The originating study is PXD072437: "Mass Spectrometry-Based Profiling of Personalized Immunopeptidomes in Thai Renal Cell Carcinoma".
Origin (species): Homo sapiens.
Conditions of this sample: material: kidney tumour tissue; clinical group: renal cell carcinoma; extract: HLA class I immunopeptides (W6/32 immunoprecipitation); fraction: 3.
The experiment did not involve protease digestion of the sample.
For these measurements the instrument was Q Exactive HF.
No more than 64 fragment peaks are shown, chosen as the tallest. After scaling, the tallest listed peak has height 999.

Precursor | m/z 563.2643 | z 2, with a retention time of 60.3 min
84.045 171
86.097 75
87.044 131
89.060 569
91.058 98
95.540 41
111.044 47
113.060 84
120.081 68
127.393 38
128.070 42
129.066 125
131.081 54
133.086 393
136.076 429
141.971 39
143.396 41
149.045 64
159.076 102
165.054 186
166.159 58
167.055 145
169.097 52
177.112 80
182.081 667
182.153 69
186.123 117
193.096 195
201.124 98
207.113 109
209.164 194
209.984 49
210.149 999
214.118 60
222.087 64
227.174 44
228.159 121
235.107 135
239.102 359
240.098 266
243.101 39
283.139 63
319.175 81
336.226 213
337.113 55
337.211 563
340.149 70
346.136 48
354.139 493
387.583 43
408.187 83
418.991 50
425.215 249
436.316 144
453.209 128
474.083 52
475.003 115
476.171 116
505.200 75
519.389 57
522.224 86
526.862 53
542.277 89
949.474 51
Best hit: (-17.03)-QQNVSFVTGY, 0.99
Elemental formula: C51H72N12O17
Theoretical neutral mass: 1124.5138 Da
Precursor error: +0.2 ppm
Share of listed intensity explained: 31%
Backbone bonds with an ion: 6 of 9
Protein match: Solute carrier family 15 member 4 (SLC15A4, Q8N697)
Protein positions: 217-226
Species: Homo sapiens
Order not fixed by the main ion series: Q1-Q2, S5-V7
Ion assignments:
84.045	a1
120.081	imm F
136.076	imm Y
182.081	y1
222.087	b2-H2O
239.102	y2
240.098	b2
337.113	b3-NH3
340.149	y3
354.139	b3
425.215	a4
453.209	b4